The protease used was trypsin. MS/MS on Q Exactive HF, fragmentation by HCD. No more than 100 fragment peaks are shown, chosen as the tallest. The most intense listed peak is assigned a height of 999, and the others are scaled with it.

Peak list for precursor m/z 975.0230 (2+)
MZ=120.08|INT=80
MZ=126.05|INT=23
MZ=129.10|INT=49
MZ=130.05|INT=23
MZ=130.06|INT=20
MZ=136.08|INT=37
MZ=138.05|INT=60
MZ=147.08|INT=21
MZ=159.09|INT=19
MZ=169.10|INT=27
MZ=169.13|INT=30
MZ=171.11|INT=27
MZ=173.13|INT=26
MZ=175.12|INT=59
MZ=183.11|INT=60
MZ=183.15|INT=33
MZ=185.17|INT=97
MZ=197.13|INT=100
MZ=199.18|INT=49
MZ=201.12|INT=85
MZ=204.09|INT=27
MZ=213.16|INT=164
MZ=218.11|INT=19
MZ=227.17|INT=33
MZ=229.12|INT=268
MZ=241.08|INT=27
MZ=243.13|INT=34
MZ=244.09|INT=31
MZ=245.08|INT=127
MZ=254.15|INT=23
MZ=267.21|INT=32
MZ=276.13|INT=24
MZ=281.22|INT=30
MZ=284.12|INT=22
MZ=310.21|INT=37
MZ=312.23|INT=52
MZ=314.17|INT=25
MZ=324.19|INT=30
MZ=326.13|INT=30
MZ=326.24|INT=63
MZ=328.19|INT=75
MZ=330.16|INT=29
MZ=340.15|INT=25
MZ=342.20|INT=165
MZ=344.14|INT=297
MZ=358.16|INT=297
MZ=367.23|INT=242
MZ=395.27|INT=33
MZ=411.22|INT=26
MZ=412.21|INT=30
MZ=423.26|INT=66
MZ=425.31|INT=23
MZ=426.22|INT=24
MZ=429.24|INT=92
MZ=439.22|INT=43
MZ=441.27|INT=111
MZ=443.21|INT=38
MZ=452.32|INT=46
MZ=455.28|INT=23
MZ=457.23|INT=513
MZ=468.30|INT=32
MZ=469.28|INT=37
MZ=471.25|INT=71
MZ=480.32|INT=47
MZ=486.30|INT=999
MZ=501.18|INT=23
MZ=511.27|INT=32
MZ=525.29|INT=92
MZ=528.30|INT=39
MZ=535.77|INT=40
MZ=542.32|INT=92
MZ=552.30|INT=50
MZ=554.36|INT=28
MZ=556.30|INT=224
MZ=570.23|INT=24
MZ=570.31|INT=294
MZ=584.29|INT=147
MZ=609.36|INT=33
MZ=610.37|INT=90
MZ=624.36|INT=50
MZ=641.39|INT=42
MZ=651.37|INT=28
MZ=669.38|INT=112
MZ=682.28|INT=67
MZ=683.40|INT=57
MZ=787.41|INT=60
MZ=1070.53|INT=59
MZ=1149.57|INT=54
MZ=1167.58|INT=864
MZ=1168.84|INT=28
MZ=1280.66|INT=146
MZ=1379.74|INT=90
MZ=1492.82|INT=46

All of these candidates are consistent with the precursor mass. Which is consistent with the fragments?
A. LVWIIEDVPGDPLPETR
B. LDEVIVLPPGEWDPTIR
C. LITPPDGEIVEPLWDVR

B, peptide LDEVIVLPPGEWDPTIR.

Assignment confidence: very high, 99%
Identified fragments:
* 159.09 = immonium W
* 175.12 = y1
* 185.17 = internal VI-CO
* 201.12 = a2
* 213.16 = internal VI
* 229.12 = b2
* 245.08 = internal DE
* 284.12 = internal PGE
* 310.21 = internal VLP
* 312.23 = internal VIV
* 324.19 = internal EVI-H2O
* 326.13 = internal DEV-H2O
* 326.24 = internal IVL
* 330.16 = a3
* 340.15 = b3-H2O
* 342.20 = internal EVI
* 344.14 = internal DEV
* 358.16 = b3
* 425.31 = internal VIVL
* 429.24 = a4
* 439.22 = b4-H2O
* 441.27 = internal EVIV
* 457.23 = b4
* 468.30 = y4-H2O
* 469.28 = y4-NH3
* 486.30 = y4
* 535.77 = y9^2
* 542.32 = a5
* 552.30 = b5-H2O
* 570.31 = b5
* 584.29 = y10^2
* 641.39 = a6
* 651.37 = b6-H2O
* 669.38 = b6
* 682.28 = internal PPGEWD
* 787.41 = y6
* 1070.53 = y9
* 1149.57 = y10-H2O
* 1167.58 = y10
* 1280.66 = y11
* 1379.74 = y12
* 1492.82 = y13